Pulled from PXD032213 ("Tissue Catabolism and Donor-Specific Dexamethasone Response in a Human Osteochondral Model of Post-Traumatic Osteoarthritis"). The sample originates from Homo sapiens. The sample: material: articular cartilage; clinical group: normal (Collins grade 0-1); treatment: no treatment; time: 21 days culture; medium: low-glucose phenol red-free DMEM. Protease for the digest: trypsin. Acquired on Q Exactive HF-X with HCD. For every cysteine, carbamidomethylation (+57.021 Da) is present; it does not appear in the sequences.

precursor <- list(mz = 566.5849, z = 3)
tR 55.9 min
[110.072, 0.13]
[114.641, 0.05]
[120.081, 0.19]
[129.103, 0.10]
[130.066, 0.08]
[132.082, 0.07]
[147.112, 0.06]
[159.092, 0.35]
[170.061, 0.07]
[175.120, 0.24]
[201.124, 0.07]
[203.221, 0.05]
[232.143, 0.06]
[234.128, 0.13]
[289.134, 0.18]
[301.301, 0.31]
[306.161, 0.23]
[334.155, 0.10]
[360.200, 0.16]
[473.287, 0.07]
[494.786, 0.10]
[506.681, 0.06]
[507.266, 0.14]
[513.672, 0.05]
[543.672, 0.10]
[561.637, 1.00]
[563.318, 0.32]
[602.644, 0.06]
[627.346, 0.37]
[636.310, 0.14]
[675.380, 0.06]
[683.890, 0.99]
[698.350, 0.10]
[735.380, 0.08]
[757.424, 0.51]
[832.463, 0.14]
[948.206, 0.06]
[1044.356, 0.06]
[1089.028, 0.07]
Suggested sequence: SPCECESLVEFQGR - strong
Modified residues: only the fixed ones | Molecular formula: C69H108N20O26S2 | Theoretical neutral mass: 1696.7185 Da | Mass error: +8.5 ppm | Cleavages seen: 6 of 13 | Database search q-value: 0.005 | Protein match: Matrilin-4 (MATN4, O95460) | Protein positions: 579-592 | Species: Homo sapiens | Order not fixed by the main ion series: S1-L8
Peak assignments:
175.120 y1
232.143 y2
360.200 y3
507.266 y4
636.310 y5
735.380 y6
120.081 immonium F